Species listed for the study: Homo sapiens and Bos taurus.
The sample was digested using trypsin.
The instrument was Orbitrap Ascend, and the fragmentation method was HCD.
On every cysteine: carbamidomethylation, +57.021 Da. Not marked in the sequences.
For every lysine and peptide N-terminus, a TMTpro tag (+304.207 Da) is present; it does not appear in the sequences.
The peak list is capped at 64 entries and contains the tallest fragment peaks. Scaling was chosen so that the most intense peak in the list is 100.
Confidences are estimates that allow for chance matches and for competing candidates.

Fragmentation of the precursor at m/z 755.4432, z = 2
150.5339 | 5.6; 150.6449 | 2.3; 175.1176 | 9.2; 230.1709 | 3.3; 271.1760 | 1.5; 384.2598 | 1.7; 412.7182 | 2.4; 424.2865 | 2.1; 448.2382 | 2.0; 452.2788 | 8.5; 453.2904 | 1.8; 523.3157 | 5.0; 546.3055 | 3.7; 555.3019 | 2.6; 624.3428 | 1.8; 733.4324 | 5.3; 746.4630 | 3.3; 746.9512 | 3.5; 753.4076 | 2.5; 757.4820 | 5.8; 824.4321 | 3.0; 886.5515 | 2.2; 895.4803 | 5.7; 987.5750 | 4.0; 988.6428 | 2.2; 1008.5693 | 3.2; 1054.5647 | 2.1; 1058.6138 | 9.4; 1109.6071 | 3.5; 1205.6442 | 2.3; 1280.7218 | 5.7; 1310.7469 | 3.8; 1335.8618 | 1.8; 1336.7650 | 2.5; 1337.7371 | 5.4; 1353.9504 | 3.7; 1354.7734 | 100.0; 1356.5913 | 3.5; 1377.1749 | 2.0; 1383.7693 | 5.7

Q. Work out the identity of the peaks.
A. 175.1176 is y_1 +R | 757.4820 is y_7 | 987.5750 is y_9 +TE | 1058.6138 is y_10 +A | 452.2788 is b_1 +F | 523.3157 is b_2 +A | 753.4076 is b_4 +TE | 824.4321 is b_5 +A | 895.4803 is b_6 +A | 1008.5693 is b_7 +I | 1109.6071 is b_8 +T | 271.1760 is y_2-NH3 | 384.2598 is y_3-NH3 | 424.2865 is a_1

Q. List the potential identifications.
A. FATEAAITILR
Confidence: secure, 99%

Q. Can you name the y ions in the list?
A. y1, y7, y9 and y10.